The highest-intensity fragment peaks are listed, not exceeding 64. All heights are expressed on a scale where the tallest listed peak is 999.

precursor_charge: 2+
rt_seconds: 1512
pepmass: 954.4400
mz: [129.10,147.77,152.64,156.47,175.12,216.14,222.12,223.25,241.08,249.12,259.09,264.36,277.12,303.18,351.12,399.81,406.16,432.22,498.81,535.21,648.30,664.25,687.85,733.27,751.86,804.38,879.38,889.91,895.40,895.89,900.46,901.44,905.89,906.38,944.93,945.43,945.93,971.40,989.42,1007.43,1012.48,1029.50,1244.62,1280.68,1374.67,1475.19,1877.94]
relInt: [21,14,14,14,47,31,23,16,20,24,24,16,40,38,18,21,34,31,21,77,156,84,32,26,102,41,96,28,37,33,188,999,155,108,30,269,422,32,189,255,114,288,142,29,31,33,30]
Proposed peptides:
1) EFEEESKQPGVSEQ(deam)QR [90%]
2) EFEEESKQPGVSEQQ(deam)R [5%]
The site of the modification is ambiguous.
Modifications: deamidation on Q14
Molecular formula: C79H122N22O33
Calculated mass: 1906.8545 Da
Precursor mass error: +5.8 ppm
Backbone bonds with an ion: 12 of 15
From protein: Metastasis-associated protein MTA2 (MTA2, O94776)
Protein's organism: Homo sapiens
Observed mass: 1906.865 Da
Residues whose order the peaks leave open: S6-K7, G10-V11, S12-E13
Explained peaks (top candidate):
- y1, 175.12
- internal SK, 216.14
- internal EE-H2O, 241.08
- a2, 249.12
- internal EE, 259.09
- b2, 277.12
- y2, 303.18
- b3, 406.16
- y3, 432.22
- b4, 535.21
- y5, 648.30
- b5, 664.25
- b6-H2O, 733.27
- y13++, 751.86
- y7, 804.38
- b7, 879.38
- y15++, 889.91
- y8, 901.44
- prec-H2O++, 945.43
- prec-NH3++, 945.93
- b8-H2O, 989.42
- b8, 1007.43
- y9-NH3, 1012.48
- y9, 1029.50
- y11, 1244.62

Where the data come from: The sample analysed here came from Homo sapiens. Digestion was done with trypsin. Fragmentation used: HCD.